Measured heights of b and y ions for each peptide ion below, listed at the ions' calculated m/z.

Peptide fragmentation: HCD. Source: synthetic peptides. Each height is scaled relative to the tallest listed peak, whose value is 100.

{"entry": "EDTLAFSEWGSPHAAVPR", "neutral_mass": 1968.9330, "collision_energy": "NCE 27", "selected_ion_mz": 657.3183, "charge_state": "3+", "ions": [[175.119, 4, "y1"], [245.077, 14, "b2"], [272.172, 24, "y2"], [325.690, 9, "y6++"], [346.124, 25, "b3"], [371.240, 8, "y3"], [374.217, 8, "y7++"], [417.733, 9, "y8++"], [442.277, 8, "y4"], [446.243, 10, "y9++"], [459.209, 8, "b4"], [513.314, 8, "y5"], [530.246, 10, "b5"], [539.283, 32, "y10++"], [603.804, 17, "y11++"], [647.320, 76, "y12++"], [650.373, 4, "y6"], [677.314, 3, "b6"], [720.855, 100, "y13++"], [747.426, 32, "y7"], [756.373, 85, "y14++"], [812.915, 15, "y15++"], [834.458, 10, "y8"], [863.439, 8, "y16++"], [891.480, 26, "y9"], [1077.559, 13, "y10"], [1206.601, 1, "y11"], [1293.633, 3, "y12"]]}

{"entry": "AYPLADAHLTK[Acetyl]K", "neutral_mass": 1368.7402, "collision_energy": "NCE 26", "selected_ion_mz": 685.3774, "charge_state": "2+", "ions": [[147.113, 1, "y1"], [235.108, 4, "b2"], [317.218, 1, "y2"], [332.160, 2, "b3"], [418.266, 2, "y3"], [463.259, 2, "y8++"], [519.801, 2, "y9++"], [531.350, 1, "y4"], [568.327, 100, "y10++"], [649.859, 3, "y11++"], [668.409, 2, "y5"], [739.446, 2, "y6"], [854.473, 4, "y7"], [925.510, 7, "y8"], [1038.594, 3, "y9"], [1135.647, 10, "y10"]]}

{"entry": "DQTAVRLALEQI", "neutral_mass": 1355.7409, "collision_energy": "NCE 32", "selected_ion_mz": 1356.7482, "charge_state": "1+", "ions": [[244.093, 3, "b2"], [345.140, 3, "b3"], [416.178, 10, "b4"], [515.246, 9, "b5"], [671.347, 15, "b6"], [784.431, 4, "b7"], [842.509, 6, "y7"], [855.468, 4, "b8"], [968.552, 3, "b9"], [1012.615, 5, "y9"], [1097.595, 24, "b10"], [1113.663, 2, "y10"], [1225.654, 7, "b11"], [1241.721, 100, "y11"]]}

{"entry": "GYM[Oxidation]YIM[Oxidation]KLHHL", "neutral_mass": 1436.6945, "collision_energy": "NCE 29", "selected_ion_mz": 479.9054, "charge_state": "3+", "ions": [[132.102, 6, "y1"], [136.078, 68, "immonium Y"], [221.092, 32, "b2"], [260.156, 2, "y4++"], [269.161, 39, "y2"], [324.203, 3, "y5++"], [368.127, 11, "b3"], [397.721, 12, "y6++"], [406.220, 18, "y3"], [454.263, 15, "y7++"], [519.304, 10, "y4"], [531.191, 2, "b4"], [535.794, 50, "y8++"], [609.312, 100, "y9++"], [644.275, 1, "b5"], [647.399, 10, "y5"], [653.807, 2, "b10++"], [690.844, 1, "y10++"], [794.434, 13, "y6"], [907.518, 6, "y7"]]}

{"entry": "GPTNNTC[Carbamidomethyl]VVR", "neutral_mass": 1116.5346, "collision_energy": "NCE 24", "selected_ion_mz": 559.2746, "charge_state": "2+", "ions": [[155.081, 38, "b2"], [175.119, 78, "y1"], [256.129, 47, "b3"], [274.187, 56, "y2"], [370.172, 22, "b4"], [373.256, 19, "y3"], [431.714, 3, "y7++"], [482.237, 28, "y8++"], [484.215, 16, "b5"], [530.764, 62, "y9++"], [533.286, 47, "y4"], [585.263, 3, "b6"], [634.334, 81, "y5"], [748.377, 72, "y6"], [844.362, 6, "b8"], [862.420, 100, "y7"], [943.430, 22, "b9"], [963.468, 81, "y8"]]}

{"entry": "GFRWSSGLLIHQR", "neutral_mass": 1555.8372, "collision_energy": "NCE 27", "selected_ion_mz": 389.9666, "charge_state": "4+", "ions": [[175.119, 14, "y1"], [181.103, 2, "b3++"], [205.097, 6, "b2"], [220.622, 21, "y3++"], [274.142, 2, "b4++"], [277.164, 22, "y4++"], [303.178, 25, "y2"], [308.519, 4, "y8+++"], [317.658, 5, "b5++"], [333.706, 37, "y5++"], [361.198, 18, "b3"], [390.248, 15, "y6++"], [418.759, 31, "y7++"], [440.236, 100, "y3"], [451.590, 27, "y11+++"], [462.275, 33, "y8++"], [500.613, 4, "y12+++"], [505.791, 8, "y9++"], [547.278, 10, "b4"], [553.320, 75, "y4"], [634.310, 8, "b5"], [666.405, 41, "y5"], [721.342, 2, "b6"], [778.363, 1, "b7"], [836.510, 2, "y7"], [891.447, 1, "b8"]]}

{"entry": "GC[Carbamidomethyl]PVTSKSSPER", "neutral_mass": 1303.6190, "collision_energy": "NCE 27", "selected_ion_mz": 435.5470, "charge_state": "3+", "ions": [[175.119, 2, "y1"], [218.059, 16, "b2"], [395.706, 2, "y7++"], [401.214, 3, "y3"], [446.230, 19, "y8++"], [488.246, 3, "y4"], [495.764, 7, "y9++"], [544.291, 100, "y10++"], [575.278, 11, "y5"], [703.373, 3, "y6"], [790.405, 6, "y7"], [891.453, 15, "y8"]]}

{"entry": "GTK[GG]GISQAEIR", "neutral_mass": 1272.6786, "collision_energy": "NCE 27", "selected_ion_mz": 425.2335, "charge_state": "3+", "ions": [[159.076, 11, "b2"], [175.119, 17, "y1"], [288.203, 38, "y2"], [352.190, 5, "y6++"], [401.214, 10, "b3"], [417.246, 36, "y3"], [458.236, 10, "b4"], [488.283, 100, "y4"], [558.312, 13, "y9++"], [571.320, 26, "b5"], [616.341, 27, "y5"], [658.352, 6, "b6"], [703.373, 40, "y6"], [786.410, 6, "b7"], [873.479, 5, "y8"]]}

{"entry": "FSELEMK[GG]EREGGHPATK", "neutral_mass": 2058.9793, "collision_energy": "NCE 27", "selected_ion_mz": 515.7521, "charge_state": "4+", "ions": [[147.113, 7, "y1"], [208.629, 16, "y4++"], [235.108, 39, "b2"], [248.160, 9, "y2"], [319.198, 4, "y3"], [364.150, 15, "b3"], [416.250, 29, "y4"], [441.897, 6, "y11+++"], [476.752, 11, "y9++"], [477.234, 9, "b4"], [485.577, 34, "y12+++"], [503.233, 3, "b12+++"], [528.591, 21, "y13+++"], [541.273, 23, "y10++"], [548.919, 4, "b13+++"], [566.286, 73, "y14+++"], [606.277, 3, "b5"], [609.300, 34, "y15+++"], [638.311, 73, "y16+++"], [638.632, 68, "b16+++"], [662.342, 46, "y11++"], [667.352, 6, "y7"], [697.324, 4, "b10++"], [727.862, 94, "y12++"], [754.346, 3, "b12++"], [792.383, 100, "y13++"], [822.875, 6, "b13++"], [848.925, 66, "y14++"]]}

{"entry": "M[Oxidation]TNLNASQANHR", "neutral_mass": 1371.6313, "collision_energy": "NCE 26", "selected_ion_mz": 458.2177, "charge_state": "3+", "ions": [[175.119, 10, "y1"], [249.090, 33, "b2"], [249.133, 9, "y4++"], [312.178, 14, "y2"], [313.162, 12, "y5++"], [356.678, 34, "y6++"], [363.133, 7, "b3"], [392.196, 39, "y7++"], [426.221, 32, "y3"], [449.218, 64, "y8++"], [476.217, 8, "b4"], [497.258, 78, "y4"], [505.760, 47, "y9++"], [562.781, 100, "y10++"], [590.260, 12, "b5"], [613.305, 37, "y11++"], [625.316, 42, "y5"], [661.297, 7, "b6"], [712.349, 35, "y6"], [783.386, 21, "y7"], [897.429, 21, "y8"]]}

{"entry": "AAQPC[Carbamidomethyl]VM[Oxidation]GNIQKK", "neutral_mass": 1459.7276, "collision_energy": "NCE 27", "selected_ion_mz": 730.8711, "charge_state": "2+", "ions": [[143.081, 8, "b2"], [147.113, 3, "y1"], [271.140, 14, "b3"], [275.208, 3, "y2"], [403.266, 1, "y3"], [595.805, 100, "y10++"], [627.292, 1, "b6"], [659.834, 9, "y11++"], [687.415, 5, "y6"], [695.352, 3, "y12++"], [834.450, 6, "y7"], [933.519, 4, "y8"], [1093.549, 3, "y9"], [1190.602, 54, "y10"]]}

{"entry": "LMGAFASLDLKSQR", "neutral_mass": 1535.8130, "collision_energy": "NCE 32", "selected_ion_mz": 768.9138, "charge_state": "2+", "ions": [[175.119, 21, "y1"], [245.132, 29, "b2"], [302.153, 63, "b3"], [303.178, 6, "y2"], [373.190, 25, "b4"], [390.210, 35, "y3"], [473.769, 13, "y8++"], [509.288, 23, "y9++"], [520.259, 5, "b5"], [574.313, 4, "b11++"], [582.822, 32, "y10++"], [591.296, 6, "b6"], [618.341, 11, "y11++"], [631.389, 52, "y5"], [646.852, 57, "y12++"], [712.372, 37, "y13++"], [746.416, 46, "y6"], [791.412, 2, "b8"], [859.500, 32, "y7"], [906.439, 3, "b9"], [946.532, 100, "y8"], [1017.569, 100, "y9"], [1147.618, 4, "b11"], [1164.637, 74, "y10"], [1235.674, 9, "y11"], [1292.696, 62, "y12"], [1423.736, 4, "y13"]]}